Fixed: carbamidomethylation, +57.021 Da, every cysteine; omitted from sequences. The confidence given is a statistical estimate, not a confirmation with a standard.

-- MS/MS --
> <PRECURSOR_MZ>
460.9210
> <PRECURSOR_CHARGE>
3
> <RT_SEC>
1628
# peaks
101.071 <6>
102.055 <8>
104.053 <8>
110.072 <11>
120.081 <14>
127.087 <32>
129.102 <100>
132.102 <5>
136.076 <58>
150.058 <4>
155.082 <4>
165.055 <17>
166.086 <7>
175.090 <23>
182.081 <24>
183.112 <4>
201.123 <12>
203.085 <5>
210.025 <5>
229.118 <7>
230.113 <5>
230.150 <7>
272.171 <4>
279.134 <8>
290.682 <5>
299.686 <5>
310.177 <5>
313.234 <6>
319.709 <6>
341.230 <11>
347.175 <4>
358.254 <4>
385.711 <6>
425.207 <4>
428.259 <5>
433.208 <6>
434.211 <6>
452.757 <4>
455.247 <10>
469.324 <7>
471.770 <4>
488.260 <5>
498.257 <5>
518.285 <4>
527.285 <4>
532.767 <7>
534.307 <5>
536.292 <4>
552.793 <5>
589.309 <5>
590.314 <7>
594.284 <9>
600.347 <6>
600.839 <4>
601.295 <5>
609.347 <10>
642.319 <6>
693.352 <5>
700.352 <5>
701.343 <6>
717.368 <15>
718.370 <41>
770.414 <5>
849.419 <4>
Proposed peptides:
- RAIKEGDLSTKY (confident, 99%)
Share of listed intensity explained: 26%
Cleavages seen: 7 of 11
Protein's organism: Homo sapiens
Neutral mass: 1379.741 Da
Specificity: one end was not made by the enzyme
Ion assignments:
102.06: Imm-E
136.08: Imm-Y
182.08: y_1+
290.68: b_5-H2O++
299.69: b_5++
310.18: y_2+
313.23: a_3+
341.23: b_3+
385.71: b_7++
455.25: parent-NH3+++
469.32: b_4+
498.26: y_4+
527.29: b_10-H2O++
536.29: b_10++
600.35: b_11++
770.41: b_7+

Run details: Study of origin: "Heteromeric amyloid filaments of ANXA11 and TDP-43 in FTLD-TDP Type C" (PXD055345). Organism(s): Homo sapiens. Experimental condition: material: prefrontal cortex, sarkosyl-insoluble filament extract; clinical group: FTLD-TDP type C; extract: sarkosyl-insoluble, chymotrypsin digest; fraction: 2. Peptides were produced with chymotrypsin as the protease. Instrument used: Q Exactive Plus. Fragmentation used: HCD.